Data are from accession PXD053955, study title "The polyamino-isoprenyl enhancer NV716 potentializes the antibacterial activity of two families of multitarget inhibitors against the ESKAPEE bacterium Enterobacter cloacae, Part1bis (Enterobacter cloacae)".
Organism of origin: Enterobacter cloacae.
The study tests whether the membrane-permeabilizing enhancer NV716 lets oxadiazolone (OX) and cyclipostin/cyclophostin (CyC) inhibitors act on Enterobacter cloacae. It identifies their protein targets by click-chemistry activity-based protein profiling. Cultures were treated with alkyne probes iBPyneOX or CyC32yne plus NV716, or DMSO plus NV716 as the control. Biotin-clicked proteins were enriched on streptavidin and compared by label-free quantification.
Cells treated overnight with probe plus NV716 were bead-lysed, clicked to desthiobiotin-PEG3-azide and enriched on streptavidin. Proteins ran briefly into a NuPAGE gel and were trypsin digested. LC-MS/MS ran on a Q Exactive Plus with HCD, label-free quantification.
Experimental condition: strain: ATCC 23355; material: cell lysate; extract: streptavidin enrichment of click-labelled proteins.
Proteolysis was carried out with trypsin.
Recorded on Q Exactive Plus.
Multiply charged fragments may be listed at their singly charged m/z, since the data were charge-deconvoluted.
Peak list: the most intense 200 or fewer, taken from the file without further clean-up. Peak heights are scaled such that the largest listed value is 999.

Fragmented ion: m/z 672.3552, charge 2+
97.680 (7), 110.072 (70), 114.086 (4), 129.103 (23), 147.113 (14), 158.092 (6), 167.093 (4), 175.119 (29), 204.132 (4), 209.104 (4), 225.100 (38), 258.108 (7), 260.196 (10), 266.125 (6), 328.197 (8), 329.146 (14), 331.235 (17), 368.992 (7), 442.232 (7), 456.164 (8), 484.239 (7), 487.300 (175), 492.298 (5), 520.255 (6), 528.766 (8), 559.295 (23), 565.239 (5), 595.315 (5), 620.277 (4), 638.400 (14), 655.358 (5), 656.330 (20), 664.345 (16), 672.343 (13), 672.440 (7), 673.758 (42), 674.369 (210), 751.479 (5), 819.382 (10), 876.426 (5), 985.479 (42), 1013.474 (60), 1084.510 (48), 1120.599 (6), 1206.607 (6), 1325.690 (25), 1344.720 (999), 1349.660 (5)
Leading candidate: HSC(cam)AHLLGHAIK - 90%
PTMs: carbamidomethylation on C3 | Elemental formula: C58H94N20O15S | Precursor mass error: +2.2 ppm | Order not shown by the fragments: H1-S2, C3-A4, L7-G8
Marked peaks:
147.113: y1
260.196: y2
331.235: y3
638.400: y6
751.479: y7
225.100: b2
456.164: b4
876.426: b8
1013.474: b9
1084.510: b10
129.103: y1-H2O
595.315: y11-NH3²⁺
985.479: a9
110.072: immonium H